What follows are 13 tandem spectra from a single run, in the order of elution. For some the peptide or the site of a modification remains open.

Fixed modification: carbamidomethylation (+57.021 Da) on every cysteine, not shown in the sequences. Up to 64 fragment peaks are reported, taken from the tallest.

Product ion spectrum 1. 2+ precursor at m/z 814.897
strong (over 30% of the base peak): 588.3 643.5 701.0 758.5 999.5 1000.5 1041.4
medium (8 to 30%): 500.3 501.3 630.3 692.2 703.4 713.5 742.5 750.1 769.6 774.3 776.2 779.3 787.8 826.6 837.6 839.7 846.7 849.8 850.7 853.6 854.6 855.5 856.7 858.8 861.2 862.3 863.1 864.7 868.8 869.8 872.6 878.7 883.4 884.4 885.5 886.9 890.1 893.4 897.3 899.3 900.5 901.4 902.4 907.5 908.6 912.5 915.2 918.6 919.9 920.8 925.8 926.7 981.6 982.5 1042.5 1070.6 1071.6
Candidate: LN(deam)DSQAPKADAQQNK (fairly high)
Modified residues: deamidation on N2; Cleavages seen: 9 of 14; Observed mass: 1627.779 Da
Marked peaks: 588.3 (y(5)) | 703.4 (y(6)) | 774.3 (y(7)) | 902.4 (y(8)) | 999.5 (y(9)) | 1070.6 (y(10)) | 643.5 (y(12)++) | 701.0 (y(13)++) | 758.5 (y(14)++) | 630.3 (b(6)) | 1041.4 (b(10)) | 982.5 (y(9)-NH3) | 1000.5 (y(9) 13C) | 1042.5 (b(10) 13C) | 1071.6 (y(10) 13C)

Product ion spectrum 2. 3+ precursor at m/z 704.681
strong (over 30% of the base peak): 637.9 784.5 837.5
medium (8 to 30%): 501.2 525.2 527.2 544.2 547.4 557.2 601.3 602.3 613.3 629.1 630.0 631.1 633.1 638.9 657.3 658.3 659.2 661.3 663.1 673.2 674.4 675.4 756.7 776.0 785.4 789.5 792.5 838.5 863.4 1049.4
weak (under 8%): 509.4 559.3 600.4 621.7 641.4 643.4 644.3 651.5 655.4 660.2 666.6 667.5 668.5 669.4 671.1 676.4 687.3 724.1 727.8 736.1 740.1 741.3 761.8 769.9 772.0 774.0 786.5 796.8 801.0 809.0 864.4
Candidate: VKTSQPPVPQGEAEEDSQGK with an M+1 precursor (fairly high)
Modified residues: none; Cleavages seen: 9 of 19; Observed mass: 2111.021 Da (M+1 peak)
Marked peaks: 663.1 (y(6)) | 792.5 (y(7)) | 863.4 (y(8)) | 1049.4 (y(10)) | 525.2 (y(10)++) | 637.9 (y(12)++) | 687.3 (y(13)++) | 784.5 (y(15)++) | 544.2 (b(5)) | 641.4 (b(6)) | 837.5 (b(8)) | 789.5 (b(15)++) | 527.2 (b(5)-NH3) | 838.5 (b(8) 13C) | 864.4 (y(8) 13C)

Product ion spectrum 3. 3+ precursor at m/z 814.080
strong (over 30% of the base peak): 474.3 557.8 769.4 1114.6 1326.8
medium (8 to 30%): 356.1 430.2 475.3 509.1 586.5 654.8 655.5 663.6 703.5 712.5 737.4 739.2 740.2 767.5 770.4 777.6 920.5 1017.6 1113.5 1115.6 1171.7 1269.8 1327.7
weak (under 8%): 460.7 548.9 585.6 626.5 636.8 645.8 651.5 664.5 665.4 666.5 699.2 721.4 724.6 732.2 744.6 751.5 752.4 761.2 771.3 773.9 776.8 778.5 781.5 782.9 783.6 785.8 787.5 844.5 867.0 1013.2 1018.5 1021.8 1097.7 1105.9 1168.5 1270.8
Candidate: VLGQSSSKPAAAATGPPPGN(deam)TSSTQK (fairly high)
Modified residues: deamidation on N20; Cleavages seen: 8 of 25; Observed mass: 2439.218 Da
Marked peaks: 651.5 (y(6)) | 920.5 (y(9)) | 1017.6 (y(10)) | 1114.6 (y(11)) | 557.8 (y(11)++) | 1171.7 (y(12)) | 586.5 (y(12)++) | 636.8 (y(13)++) | 787.5 (b(8)) | 1097.7 (b(12)) | 1269.8 (b(14)) | 1326.8 (b(15)) | 712.5 (b(16)++) | 761.2 (b(17)++) | 769.4 (b(8)-H2O) | 654.8 (b(15)-H2O++) | 703.5 (b(16)-H2O++) | 770.4 (b(8)-H2O 13C) | 1018.5 (y(10) 13C) | 1115.6 (y(11) 13C) | 1270.8 (b(14) 13C) | 1327.7 (b(15) 13C)

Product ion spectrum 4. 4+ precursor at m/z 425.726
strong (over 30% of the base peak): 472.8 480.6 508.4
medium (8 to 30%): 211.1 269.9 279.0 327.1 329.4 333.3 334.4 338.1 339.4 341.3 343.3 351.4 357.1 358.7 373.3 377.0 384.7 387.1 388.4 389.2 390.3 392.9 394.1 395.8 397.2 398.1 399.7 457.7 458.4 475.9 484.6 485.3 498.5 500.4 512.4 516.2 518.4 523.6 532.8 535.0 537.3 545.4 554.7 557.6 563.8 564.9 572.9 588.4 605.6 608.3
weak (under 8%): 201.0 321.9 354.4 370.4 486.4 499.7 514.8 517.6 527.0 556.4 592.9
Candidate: NLGSIAKM(ox)LQ(deam)HAASNK (very low) or N(deam)LGSIAKM(ox)LQHAASNK (very low) or NLGSIAKM(ox)LQHAASN(deam)K (very low)
The site of the modification is ambiguous.
Observed mass: 1698.875 Da
Marked peaks (top candidate): 508.4 (y(9)++) | 572.9 (y(10)++) | 608.3 (y(11)++) | 485.3 (b(5)) | 556.4 (b(6)) | 537.3 (b(10)++) | 480.6 (b(14)+++) | 472.8 (b(9)++ or y(13)+++)

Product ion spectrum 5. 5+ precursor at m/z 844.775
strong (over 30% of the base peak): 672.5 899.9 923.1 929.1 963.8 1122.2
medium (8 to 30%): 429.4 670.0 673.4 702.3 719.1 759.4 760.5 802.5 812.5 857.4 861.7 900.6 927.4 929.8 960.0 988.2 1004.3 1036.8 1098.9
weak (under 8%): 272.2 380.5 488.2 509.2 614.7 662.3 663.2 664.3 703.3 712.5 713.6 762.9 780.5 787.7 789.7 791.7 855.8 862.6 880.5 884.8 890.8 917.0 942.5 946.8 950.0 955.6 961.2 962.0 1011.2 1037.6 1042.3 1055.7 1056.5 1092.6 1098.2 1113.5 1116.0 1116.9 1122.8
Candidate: DREDADIQREDPQARPLEGSSSEDSPPEGQAPPSHS(ph)PR (medium) or DREDADIQREDPQARPLEGSSSEDSPPEGQAPPS(ph)HSPR (very low)
The site of the modification is ambiguous.
Observed mass: 4218.839 Da
Marked peaks (top candidate): 663.2 (y(5)) | 857.4 (y(7)) | 429.4 (y(7)++) | 1113.5 (y(10)) | 719.1 (y(13)++) | 960.0 (y(27)+++) | 702.3 (b(6)) | 672.5 (b(11)++) | 861.7 (b(23)+++) | 899.9 (b(24)+++) | 929.1 (b(25)+++) | 1036.8 (b(28)+++) | 1122.2 (b(31)+++) | 662.3 (y(6)-H3PO4) | 759.4 (y(7)-H3PO4) | 670.0 (y(13)-H3PO4++) | 713.6 (y(14)-H3PO4++) | 927.4 (y(27)-H3PO4+++ or y(26)+++) | 703.3 (b(6) 13C)

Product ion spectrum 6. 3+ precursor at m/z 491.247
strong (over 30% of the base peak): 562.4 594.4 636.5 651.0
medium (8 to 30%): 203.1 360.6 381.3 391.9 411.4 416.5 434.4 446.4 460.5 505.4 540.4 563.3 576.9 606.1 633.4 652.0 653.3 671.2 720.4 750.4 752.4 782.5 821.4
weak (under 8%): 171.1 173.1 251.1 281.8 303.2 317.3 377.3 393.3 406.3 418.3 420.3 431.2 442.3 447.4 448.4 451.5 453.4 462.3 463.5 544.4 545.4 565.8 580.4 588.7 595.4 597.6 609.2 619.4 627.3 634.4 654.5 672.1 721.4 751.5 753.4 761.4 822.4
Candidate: AN(-nh3)SHFLVSAGSDRK (medium)
Observed mass: 1470.719 Da
Marked peaks: 303.2 (y(2)) | 418.3 (y(3)) | 505.4 (y(4)) | 562.4 (y(5)) | 633.4 (y(6)) | 720.4 (y(7)) | 393.3 (b(4)) | 653.3 (b(6)) | 752.4 (b(7)) | 420.3 (b(8)++) | 821.4 (b(8)-H2O) | 411.4 (b(8)-H2O++) | 360.6 (y(7)++ or y(10)+++) | 540.4 (b(5) or y(10)++) | 563.3 (y(5) 13C) | 634.4 (y(6) 13C) | 654.5 (b(6) 13C) | 721.4 (y(7) 13C) | 753.4 (b(7) 13C)

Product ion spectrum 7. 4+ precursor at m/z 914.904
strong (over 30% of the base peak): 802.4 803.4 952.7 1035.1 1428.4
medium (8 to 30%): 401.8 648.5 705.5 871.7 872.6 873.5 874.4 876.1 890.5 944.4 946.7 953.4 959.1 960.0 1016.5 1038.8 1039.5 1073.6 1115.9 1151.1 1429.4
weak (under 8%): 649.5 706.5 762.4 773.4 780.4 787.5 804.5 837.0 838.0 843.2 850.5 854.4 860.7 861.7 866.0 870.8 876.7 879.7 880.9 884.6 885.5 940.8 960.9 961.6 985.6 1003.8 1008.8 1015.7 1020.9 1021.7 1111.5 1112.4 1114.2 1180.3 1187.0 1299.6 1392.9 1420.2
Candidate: no reliable match
Observed mass: 3655.587 Da

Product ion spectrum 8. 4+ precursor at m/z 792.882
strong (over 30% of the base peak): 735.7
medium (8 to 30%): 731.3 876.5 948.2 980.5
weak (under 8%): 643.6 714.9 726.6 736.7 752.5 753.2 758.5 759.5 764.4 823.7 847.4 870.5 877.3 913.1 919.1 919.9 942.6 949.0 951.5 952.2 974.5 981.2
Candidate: DDPSQSANVLGEAQKLNDSQAPKADAQQN(deam)K (very low) or DDPSQSANVLGEAQKLN(deam)DSQAPKADAQQNK (very low) or DDPSQSAN(deam)VLGEAQKLNDSQAPKADAQQNK (very low) or DDPSQSANVLGEAQKLNDSQ(deam)APKADAQQNK (very low)
The site of the modification is ambiguous.
Observed mass: 3167.499 Da
Marked peaks (top candidate): 714.9 (y(20)+++) | 823.7 (y(23)+++) | 876.5 (y(25)+++) | 948.2 (y(27)+++) | 980.5 (y(28)+++)

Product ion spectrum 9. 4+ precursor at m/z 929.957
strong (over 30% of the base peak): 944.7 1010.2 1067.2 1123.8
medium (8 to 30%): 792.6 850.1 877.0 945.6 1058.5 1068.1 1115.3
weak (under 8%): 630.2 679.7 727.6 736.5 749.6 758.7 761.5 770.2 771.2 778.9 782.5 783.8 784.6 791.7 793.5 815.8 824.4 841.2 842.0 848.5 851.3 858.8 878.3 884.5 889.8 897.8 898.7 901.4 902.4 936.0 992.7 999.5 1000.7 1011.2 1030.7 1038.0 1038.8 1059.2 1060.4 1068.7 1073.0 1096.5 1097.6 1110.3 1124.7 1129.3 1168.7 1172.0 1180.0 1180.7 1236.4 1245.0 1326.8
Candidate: FNKDQQSAFYEILNMPNLNEEQRN(deam)GFIQSLK (low) or FNKDQQSAFYEILNMPNLNEEQRNGFIQ(deam)SLK (very low) or FNKDQQSAFYEILNMPNLN(deam)EEQRNGFIQSLK (very low)
The site of the modification is ambiguous.
Observed mass: 3715.799 Da
Marked peaks (top candidate): 792.6 (y(7)) | 944.7 (y(16)++) | 1010.2 (y(17)++) | 1067.2 (y(18)++) | 1123.8 (y(19)++) | 761.5 (b(6)) | 848.5 (b(7)) | 850.1 (b(14)++) | 793.5 (y(7) 13C)

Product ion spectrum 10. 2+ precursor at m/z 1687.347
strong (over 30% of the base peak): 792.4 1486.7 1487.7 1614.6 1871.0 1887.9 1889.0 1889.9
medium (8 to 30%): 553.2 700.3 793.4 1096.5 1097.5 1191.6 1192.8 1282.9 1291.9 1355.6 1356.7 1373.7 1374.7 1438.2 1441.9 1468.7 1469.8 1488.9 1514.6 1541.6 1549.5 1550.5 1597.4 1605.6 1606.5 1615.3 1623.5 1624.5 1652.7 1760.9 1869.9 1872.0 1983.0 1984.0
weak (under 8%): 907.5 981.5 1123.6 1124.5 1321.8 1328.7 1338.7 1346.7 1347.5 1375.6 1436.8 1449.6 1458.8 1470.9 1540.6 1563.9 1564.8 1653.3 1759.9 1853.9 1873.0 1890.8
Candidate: EQQNAFYEILHLPNLNEEQRN(deam)GFIQSLK (fairly high)
Modified residues: deamidation on N21; Cleavages seen: 11 of 27; Observed mass: 3372.679 Da
Marked peaks: 792.4 (y(7)) | 907.5 (y(8)) | 1191.6 (y(10)) | 1449.6 (y(12)) | 1563.9 (y(13)) | 1887.9 (y(16)) | 1328.7 (y(22)++) | 1438.2 (y(24)++) | 1123.6 (b(9)) | 1373.7 (b(11)) | 1486.7 (b(12)) | 1291.9 (b(21)++) | 1614.6 (b(27)++) | 1869.9 (y(16)-H2O) | 1983.0 (y(17)-H2O) | 553.2 (b(5)-H2O) | 700.3 (b(6)-H2O) | 1355.6 (b(11)-H2O) | 1356.7 (b(11)-NH3) | 1468.7 (b(12)-H2O) | 1458.8 (a(12)) | 793.4 (y(7) 13C) | 1192.8 (y(10) 13C) | 1374.7 (b(11) 13C) | 1487.7 (b(12) 13C) | 1564.8 (y(13) 13C) | 1889.0 (y(16) 13C) | 1984.0 (y(17)-H2O 13C)

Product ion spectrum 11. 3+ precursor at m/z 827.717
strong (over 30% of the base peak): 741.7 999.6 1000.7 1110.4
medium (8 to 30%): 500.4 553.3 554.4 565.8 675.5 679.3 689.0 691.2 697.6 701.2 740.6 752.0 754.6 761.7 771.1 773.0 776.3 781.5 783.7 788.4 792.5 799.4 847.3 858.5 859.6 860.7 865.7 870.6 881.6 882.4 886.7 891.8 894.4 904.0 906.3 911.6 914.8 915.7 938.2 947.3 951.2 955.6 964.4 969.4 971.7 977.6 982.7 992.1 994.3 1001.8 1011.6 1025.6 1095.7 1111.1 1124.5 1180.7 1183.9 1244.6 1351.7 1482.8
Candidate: EQQN(deam)AFYEILNMPNLNEEQR (low) or EQ(deam)QNAFYEILNMPNLNEEQR (very low) or EQQ(deam)NAFYEILNMPNLNEEQR (very low)
The site of the modification is ambiguous.
Observed mass: 2480.129 Da
Marked peaks (top candidate): 675.5 (y(5)) | 788.4 (y(6)) | 999.6 (y(8)) | 500.4 (y(8)++) | 1244.6 (y(10)) | 679.3 (y(11)++) | 955.6 (y(15)++) | 1011.6 (b(8)) | 1124.5 (b(9)) | 1351.7 (b(11)) | 1482.8 (b(12)) | 741.7 (b(12)++) | 904.0 (b(15)++) | 1025.6 (b(17)++) | 554.4 (b(5)-H2O) | 1000.7 (y(8) 13C)

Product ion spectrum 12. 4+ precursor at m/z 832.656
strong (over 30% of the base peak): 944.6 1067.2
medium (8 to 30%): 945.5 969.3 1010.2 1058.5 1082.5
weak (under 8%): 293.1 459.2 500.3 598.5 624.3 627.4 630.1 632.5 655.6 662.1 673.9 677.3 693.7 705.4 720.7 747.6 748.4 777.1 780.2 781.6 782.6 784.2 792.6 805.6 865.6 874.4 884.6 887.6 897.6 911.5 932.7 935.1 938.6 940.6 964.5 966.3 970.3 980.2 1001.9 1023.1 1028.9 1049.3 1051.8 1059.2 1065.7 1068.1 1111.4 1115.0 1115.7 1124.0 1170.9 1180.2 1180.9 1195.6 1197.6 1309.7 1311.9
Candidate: DQQSAFYEILNMPNLNEEQRN(deam)GFIQSLK (low) or DQQSAFYEILNMPNLN(deam)EEQRNGFIQSLK (very low) or DQQSAFYEILNMPN(deam)LNEEQRNGFIQSLK (very low)
The site of the modification is ambiguous.
Observed mass: 3326.595 Da
Marked peaks (top candidate): 944.6 (y(16)++) | 1010.2 (y(17)++) | 1067.2 (y(18)++) | 1180.2 (y(20)++) | 459.2 (b(4)) | 677.3 (b(6)) | 969.3 (b(8)) | 1082.5 (b(9)) | 1195.6 (b(10)) | 1309.7 (b(11)) | 1058.5 (y(18)-NH3++ or y(18)-H2O++) | 970.3 (b(8) 13C)

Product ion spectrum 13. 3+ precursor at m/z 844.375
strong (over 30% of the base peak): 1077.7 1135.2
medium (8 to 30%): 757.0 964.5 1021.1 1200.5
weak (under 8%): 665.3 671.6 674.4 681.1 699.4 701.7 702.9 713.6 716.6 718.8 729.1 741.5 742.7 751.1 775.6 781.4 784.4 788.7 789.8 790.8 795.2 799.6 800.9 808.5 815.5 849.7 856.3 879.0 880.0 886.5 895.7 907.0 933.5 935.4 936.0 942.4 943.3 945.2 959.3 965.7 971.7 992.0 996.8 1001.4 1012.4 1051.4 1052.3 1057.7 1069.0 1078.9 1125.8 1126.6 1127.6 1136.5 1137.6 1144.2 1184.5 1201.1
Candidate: DKPSGDTAAVFEEGGDVDDLLDMI plus a sodium ion in place of a proton (+21.982 Da), site not determined (fairly high)
Observed mass: 2530.103 Da
Marked peaks: 856.3 (y(7)) | 1127.6 (y(10)) | 1184.5 (y(11)) | 942.4 (b(10)) | 964.5 (b(19)++) | 1021.1 (b(20)++) | 1077.7 (b(21)++) | 1135.2 (b(22)++) | 1200.5 (b(23)++ or b(12)-H2O) | 943.3 (b(10) 13C)

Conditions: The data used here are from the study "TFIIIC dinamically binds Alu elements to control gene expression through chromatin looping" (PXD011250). Origin (species): Homo sapiens. enzyme=trypsin. The instrument was LTQ Orbitrap Velos, and the fragmentation method was CID. Fragment tolerance: 0.5 m/z.